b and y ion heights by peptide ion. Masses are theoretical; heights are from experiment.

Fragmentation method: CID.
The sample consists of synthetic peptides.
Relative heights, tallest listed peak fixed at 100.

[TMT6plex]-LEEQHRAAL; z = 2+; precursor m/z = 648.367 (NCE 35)
215.642: 1 y4(2+), 343.254: 25 b1, 348.201: 2 y6(2+), 430.277: 13 y4, 433.732: 15 b5(2+),
472.297: 58 b2, 477.244: 2 y8(2+), 511.783: 100 b6(2+), 547.301: 50 b7(2+), 567.336: 27 y5,
582.820: 81 b8(2+), 601.339: 79 b3, 695.395: 58 y6, 729.398: 64 b4, 824.437: 62 y7,
866.457: 25 b5, 953.480: 63 y8

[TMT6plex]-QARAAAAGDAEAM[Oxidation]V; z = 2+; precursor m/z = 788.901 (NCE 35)
265.122: 3 y2, 336.159: 4 y3, 358.229: 6 b1, 429.266: 2 b2, 435.261: 2 b7(2+),
463.772: 3 b8(2+), 521.286: 100 b9(2+), 536.238: 5 y5, 556.804: 10 b10(2+), 585.367: 4 b3,
621.325: 66 b11(2+), 651.265: 6 y6, 656.844: 91 b12(2+), 708.287: 4 y7, 727.441: 10 b5,
730.362: 81 b13(2+), 779.324: 14 y8, 798.478: 7 b6, 850.361: 2 y9, 869.515: 11 b7,
926.537: 4 b8, 1041.564: 32 b9, 1112.601: 9 b10, 1148.536: 1 y12, 1219.574: 4 y13,
1241.644: 15 b11, 1312.681: 12 b12

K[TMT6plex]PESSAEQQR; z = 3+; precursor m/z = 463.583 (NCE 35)
175.119: 8 y1, 228.163: 6 b2(2+), 280.643: 2 y4(2+), 292.684: 15 b3(2+), 303.178: 15 y2,
316.162: 12 y5(2+), 336.200: 27 b4(2+), 359.678: 23 y6(2+), 379.716: 38 b5(2+), 403.194: 21 y7(2+),
415.234: 100 b6(2+), 431.236: 38 y3, 455.318: 48 b2, 479.756: 27 b7(2+), 516.241: 15 y9(2+),
543.785: 21 b8(2+), 560.279: 71 y4, 584.361: 25 b3, 607.814: 21 b9(2+), 631.316: 40 y5,
671.393: 8 b4, 718.348: 19 y6, 758.425: 4 b5, 805.380: 10 y7, 829.462: 2 b6,
934.422: 4 y8

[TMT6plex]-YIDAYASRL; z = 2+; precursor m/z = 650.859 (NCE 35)
375.235: 2 y3, 393.234: 12 b1, 446.272: 2 y4, 506.318: 7 b2, 585.311: 32 b8(2+),
609.336: 5 y5, 621.345: 100 b3, 680.373: 86 y6, 692.382: 12 b4, 795.400: 11 y7,
855.445: 15 b5, 908.484: 13 y8, 926.482: 13 b6, 1013.514: 5 b7

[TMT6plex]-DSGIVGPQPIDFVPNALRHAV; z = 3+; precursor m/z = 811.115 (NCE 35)
326.182: 10 y3, 345.197: 2 b1, 439.254: 19 y8(2+), 482.283: 3 y4, 489.251: 5 b3,
562.322: 4 y10(2+), 595.367: 4 y5, 602.335: 23 b4, 619.836: 3 y11(2+), 666.405: 8 y6,
701.403: 48 b5, 724.904: 31 y13(2+), 758.425: 20 b6, 780.448: 8 y7, 788.933: 3 y14(2+),
837.460: 5 y15(2+), 855.477: 2 b7, 865.970: 9 y16(2+), 877.500: 100 y8, 915.505: 4 y17(2+),
976.569: 8 y9, 983.536: 63 b8, 1044.073: 5 y20(2+), 1053.581: 12 b18(2+), 1122.110: 3 b19(2+),
1123.637: 8 y10, 1193.673: 4 b10, 1238.664: 9 y11, 1308.700: 15 b11, 1351.748: 2 y12,
1448.801: 10 y13, 1455.768: 2 b12, 1554.837: 6 b13

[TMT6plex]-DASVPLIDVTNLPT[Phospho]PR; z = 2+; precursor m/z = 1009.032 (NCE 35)
345.197: 8 b1, 416.234: 5 b2, 453.186: 2 y3, 489.244: 3 y8(2+), 503.266: 17 b3,
550.238: 8 y4, 602.335: 34 b4, 603.300: 9 y10(2+), 659.842: 3 y11(2+), 663.323: 5 y5,
699.387: 5 b5, 708.368: 2 y12(2+), 777.365: 13 y6, 801.419: 5 y14(2+), 812.472: 16 b6,
836.937: 12 y15(2+), 878.413: 17 y7, 925.556: 9 b7, 977.482: 100 y8, 1040.583: 22 b8,
1092.509: 4 y9, 1139.651: 5 b9, 1205.593: 6 y10, 1240.699: 6 b10, 1318.677: 16 y11,
1354.742: 8 b11, 1415.729: 27 y12, 1467.826: 17 b12, 1514.798: 2 y13, 1601.830: 3 y14,
1672.867: 6 y15, 1842.945: 3 b15

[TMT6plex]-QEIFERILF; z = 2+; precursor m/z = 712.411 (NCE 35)
279.170: 3 y2, 339.203: 1 y5(2+), 358.229: 14 b1, 469.279: 1 y7(2+), 487.271: 35 b2,
516.787: 80 b6(2+), 533.800: 3 y8(2+), 548.355: 30 y4, 573.329: 30 b7(2+), 600.355: 29 b3,
629.871: 100 b8(2+), 677.398: 7 y5, 747.424: 22 b4, 824.466: 15 y6, 876.466: 28 b5,
937.551: 30 y7, 1032.568: 1 b6, 1066.593: 24 y8, 1145.652: 2 b7